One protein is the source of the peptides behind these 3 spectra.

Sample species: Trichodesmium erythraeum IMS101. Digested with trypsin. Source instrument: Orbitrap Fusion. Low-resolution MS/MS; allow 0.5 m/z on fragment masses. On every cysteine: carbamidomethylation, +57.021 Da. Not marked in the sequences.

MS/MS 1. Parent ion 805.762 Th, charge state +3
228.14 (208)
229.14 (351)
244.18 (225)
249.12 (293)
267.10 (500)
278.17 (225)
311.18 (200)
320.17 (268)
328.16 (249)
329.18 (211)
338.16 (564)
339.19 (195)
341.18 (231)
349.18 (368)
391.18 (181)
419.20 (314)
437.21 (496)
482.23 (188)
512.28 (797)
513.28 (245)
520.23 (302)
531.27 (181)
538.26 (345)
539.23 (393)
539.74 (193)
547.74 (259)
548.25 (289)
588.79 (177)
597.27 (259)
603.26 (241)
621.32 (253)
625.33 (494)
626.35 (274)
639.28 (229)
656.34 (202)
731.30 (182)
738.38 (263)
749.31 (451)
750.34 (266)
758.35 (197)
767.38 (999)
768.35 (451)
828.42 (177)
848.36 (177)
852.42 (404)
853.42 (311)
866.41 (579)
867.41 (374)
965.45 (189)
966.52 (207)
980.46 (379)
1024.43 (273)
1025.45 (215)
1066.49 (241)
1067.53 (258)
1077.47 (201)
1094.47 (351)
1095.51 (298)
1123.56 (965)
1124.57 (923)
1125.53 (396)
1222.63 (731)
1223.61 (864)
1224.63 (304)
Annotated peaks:
278.17 y_2 +MK
349.18 y_3 +A
512.28 y_4 +Y
625.33 y_5 +L
738.38 y_6 +I
852.42 y_7 +N
965.45 y_8 +L
1123.56 y_10 +GT
1222.63 y_11 +V
267.10 b_2 +EH
338.16 b_3 +A
437.21 b_4 +V
538.26 b_5 +T
639.28 b_6 +T
767.38 b_7 +Q
866.41 b_8 +V
980.46 b_9 +N
1094.47 b_10 +N
548.25 b_10++
597.27 b_11++ +V
249.12 b_2-H2O
419.20 b_4-H2O
520.23 b_5-H2O
621.32 b_6-H2O
749.31 b_7-H2O
848.36 b_8-H2O
1077.47 b_10-NH3
320.17 b_3-H2O or b_6++
588.79 b_11-NH3++ or b_11-H2O++
1066.49 y_9 or a_10
513.28 y_4 isotope
768.35 b_7 isotope
867.41 b_8 isotope
1095.51 b_10 isotope
Likeliest peptide: EHAVTTQVNNVVGTLNILYAMK
ID confidence: 99%

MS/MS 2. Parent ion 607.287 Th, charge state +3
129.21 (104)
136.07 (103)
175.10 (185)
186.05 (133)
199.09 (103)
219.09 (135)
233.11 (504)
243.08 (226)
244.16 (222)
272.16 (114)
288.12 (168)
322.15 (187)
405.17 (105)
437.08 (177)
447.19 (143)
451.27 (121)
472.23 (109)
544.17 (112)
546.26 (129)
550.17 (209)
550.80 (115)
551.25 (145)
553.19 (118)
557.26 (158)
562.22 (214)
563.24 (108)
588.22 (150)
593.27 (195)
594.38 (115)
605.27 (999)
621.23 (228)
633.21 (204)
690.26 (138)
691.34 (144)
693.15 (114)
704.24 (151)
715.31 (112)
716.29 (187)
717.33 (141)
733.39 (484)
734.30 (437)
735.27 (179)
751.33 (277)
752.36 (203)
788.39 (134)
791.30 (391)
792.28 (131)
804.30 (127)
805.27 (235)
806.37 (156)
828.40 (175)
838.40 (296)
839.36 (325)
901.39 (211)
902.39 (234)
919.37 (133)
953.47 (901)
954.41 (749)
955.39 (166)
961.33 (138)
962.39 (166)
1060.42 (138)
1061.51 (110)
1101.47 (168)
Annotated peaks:
175.10 y_1 +R
322.15 y_2 +F
605.27 y_5 +PGE
733.39 y_6 +Q
804.30 y_7 +A
901.39 y_8 +P
437.08 b_3 +CM[+15.9949]E
550.17 b_4 +I
621.23 b_5 +A
805.27 b_7 +IA
919.37 b_8 +N
588.22 y_5-NH3
715.31 y_6-H2O
451.27 y_3 or y_8++
544.17 b_10++ or y_10++
716.29 b_6-H2O or y_6-NH3
806.37 b_7 isotope
Likeliest peptide: CM[+15.9949]EIAIANPAQPGEFR
ID confidence: 99%

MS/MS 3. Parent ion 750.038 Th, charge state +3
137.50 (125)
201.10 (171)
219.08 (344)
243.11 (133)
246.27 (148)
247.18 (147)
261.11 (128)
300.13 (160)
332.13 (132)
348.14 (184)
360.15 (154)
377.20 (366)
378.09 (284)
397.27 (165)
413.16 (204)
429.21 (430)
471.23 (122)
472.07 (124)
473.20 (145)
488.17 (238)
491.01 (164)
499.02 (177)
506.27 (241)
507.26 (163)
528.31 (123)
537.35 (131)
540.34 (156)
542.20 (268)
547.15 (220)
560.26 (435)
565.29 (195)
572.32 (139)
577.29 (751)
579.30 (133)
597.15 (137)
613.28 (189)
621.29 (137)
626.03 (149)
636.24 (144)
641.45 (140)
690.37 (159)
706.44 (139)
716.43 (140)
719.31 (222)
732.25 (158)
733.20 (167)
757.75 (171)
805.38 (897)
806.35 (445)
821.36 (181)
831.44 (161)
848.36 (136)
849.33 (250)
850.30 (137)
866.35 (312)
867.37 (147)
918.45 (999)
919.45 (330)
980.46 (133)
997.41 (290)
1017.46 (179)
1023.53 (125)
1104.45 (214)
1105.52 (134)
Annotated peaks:
246.27 y_2 +VK
377.20 y_3 +M
506.27 y_4 +E
577.29 y_5 +A
690.37 y_6 +L
805.38 y_7 +D
918.45 y_8 +L
1017.46 y_9 +V
636.24 b_5
866.35 b_7 +TE
997.41 b_8 +M
360.15 y_3-NH3
560.26 y_5-NH3
471.23 b_4-H2O
719.31 b_6-H2O
848.36 b_7-H2O
849.33 b_7-NH3
219.08 a_2
806.35 y_7 isotope
850.30 b_7-NH3 isotope
867.37 b_7 isotope
919.45 y_8 isotope
Likeliest peptide: VFNQFTEMFSVLDLAEMVK
ID confidence: 99%

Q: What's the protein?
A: UDP-sulfoquinovose synthase (Tery_0398, Q119G0).

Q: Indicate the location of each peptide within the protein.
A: EHAVTTQVNNVVGTLNILYAMK (110-131), CMEIAIANPAQPGEFR (278-293), VFNQFTEMFSVLDLAEMVK (294-312).

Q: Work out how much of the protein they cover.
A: Covered residues: 57/418 (14%).